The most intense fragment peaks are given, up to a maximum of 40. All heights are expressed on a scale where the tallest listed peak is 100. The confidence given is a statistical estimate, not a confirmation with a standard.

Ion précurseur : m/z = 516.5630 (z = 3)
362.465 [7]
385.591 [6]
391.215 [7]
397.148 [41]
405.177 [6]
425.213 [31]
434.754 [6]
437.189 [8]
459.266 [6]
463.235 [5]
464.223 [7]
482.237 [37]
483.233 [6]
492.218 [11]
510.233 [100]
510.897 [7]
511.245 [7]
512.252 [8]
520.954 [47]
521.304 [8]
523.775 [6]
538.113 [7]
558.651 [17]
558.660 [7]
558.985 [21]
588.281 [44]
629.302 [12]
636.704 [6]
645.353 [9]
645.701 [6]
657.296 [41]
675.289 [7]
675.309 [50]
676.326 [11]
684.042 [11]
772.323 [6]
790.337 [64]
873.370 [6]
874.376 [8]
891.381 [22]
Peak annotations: 425.21 y3 +SRY | 588.28 y4 +Y | 675.31 y5 +S | 790.34 y6 +D | 891.38 y7 +T | 397.15 b4 | 510.23 b5 +I | 657.30 b6 +F | 873.37 b8 +TD | 437.19 b8^2 | 772.32 y6-H2O | 492.22 b5-H2O | 675.29 b12-NH3^2 | 482.24 a5 | 629.30 a6
Peptide candidates:
1) HSDGIFTDSYSRY	high, 99%
Formula: C68H94N18O24 | Mass error: -1.1 ppm | Matched intensity: 66% | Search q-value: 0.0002 | From protein: Pituitary adenylate cyclase-activating polypeptide (Adcyap1, O70176) | Position in protein: 131-143 | Stretches of unproven order: H1-G4, S11-Y13

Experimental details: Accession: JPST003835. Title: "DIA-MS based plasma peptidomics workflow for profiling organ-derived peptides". Species of origin: Mus musculus. Sample conditions: material: cerebellum; extract: endogenous peptide extract. There was no protease digestion in this experiment. Instrument of acquisition: timsTOF HT.